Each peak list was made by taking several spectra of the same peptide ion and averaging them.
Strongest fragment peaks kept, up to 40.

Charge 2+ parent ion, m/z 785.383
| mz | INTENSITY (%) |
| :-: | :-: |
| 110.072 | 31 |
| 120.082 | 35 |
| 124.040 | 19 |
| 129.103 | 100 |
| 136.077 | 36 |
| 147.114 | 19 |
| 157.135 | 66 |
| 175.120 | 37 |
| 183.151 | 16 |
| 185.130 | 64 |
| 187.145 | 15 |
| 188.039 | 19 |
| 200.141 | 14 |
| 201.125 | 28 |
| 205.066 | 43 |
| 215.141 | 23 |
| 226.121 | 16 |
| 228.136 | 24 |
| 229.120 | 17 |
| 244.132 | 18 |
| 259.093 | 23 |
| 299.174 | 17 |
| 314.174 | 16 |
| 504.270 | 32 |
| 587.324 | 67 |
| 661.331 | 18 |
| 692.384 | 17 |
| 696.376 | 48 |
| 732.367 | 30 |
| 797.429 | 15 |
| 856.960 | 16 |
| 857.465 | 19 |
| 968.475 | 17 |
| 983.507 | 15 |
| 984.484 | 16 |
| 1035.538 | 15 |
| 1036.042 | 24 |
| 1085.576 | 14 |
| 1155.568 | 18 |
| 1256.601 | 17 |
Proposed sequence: ALETGDWTPYFAAK (99%)
PTMs: none
Formula: C74H104N16O22
Theoretical neutral mass: 1568.7511 Da
Intensity explained: 45%
Order not shown by the fragments: A1-L2, G5-D6, P9-A13
Interpreted peaks: imm. F (120.08) | y1-H2O (129.10) | imm. Y (136.08) | y1 (147.11) | a2 (157.14) | b2 (185.13) | y2-H2O (200.14) | y2-NH3 (201.13) | b3 (314.17) | y6 (696.38) | y7 (797.43) | y8 (983.51) | y10 (1155.57) | y11 (1256.60)

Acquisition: Sample from Escherichia coli. The data were collected using HCD fragmentation.